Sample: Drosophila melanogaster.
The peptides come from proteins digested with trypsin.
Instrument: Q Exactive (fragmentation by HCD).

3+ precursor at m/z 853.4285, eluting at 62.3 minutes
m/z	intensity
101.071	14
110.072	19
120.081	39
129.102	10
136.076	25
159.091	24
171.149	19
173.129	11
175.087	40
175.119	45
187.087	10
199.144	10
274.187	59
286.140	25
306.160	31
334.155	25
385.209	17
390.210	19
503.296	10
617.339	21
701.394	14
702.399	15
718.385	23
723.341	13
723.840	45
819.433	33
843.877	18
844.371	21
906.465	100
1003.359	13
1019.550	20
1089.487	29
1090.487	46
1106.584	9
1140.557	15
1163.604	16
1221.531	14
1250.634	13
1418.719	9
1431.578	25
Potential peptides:
1. FWQNLVHQSPASGSISTTNITNR, confident
PTMs: none
Formula: C111H172N34O36
Calculated monoisotopic mass: 2557.2673 Da
Error: -1.4 ppm
Intensity explained: 50%
Neutral mass: 2557.264 Da
Peak identities: 175.119 y1 | 390.210 y3 | 503.296 y4 | 617.339 y5 | 718.385 y6 | 819.433 y7 | 906.465 y8 | 1019.550 y9 | 1106.584 y10 | 1163.604 y11 | 1250.634 y12 | 1418.719 y14 | 334.155 b2 | 1140.557 b9 | 306.160 a2 | 101.071 imm Q | 110.072 imm H | 120.081 imm F | 159.091 imm W